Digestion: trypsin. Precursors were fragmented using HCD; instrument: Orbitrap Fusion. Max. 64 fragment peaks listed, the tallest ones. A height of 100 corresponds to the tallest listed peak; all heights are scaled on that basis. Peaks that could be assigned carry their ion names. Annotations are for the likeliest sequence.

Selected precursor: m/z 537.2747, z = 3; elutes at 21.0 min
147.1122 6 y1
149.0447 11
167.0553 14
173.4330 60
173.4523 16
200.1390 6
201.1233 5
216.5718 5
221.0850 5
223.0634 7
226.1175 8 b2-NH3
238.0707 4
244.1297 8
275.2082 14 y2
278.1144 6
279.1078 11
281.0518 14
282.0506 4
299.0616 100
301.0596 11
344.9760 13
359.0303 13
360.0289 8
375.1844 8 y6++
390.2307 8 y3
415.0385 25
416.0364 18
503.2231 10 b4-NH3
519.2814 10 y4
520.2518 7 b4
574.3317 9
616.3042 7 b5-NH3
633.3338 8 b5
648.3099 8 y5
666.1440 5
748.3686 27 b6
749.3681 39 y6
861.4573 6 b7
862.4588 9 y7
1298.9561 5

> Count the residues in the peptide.
The peptide has 13 residues.

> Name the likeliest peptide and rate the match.
1. KNYNLDITEEDKK (firm)

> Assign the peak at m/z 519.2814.
Peak at m/z 519.2814, assigned y4: the last 4 residues (EDKK), charge 1+.

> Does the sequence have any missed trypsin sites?
Yes: after K1 and K12 (2 in all).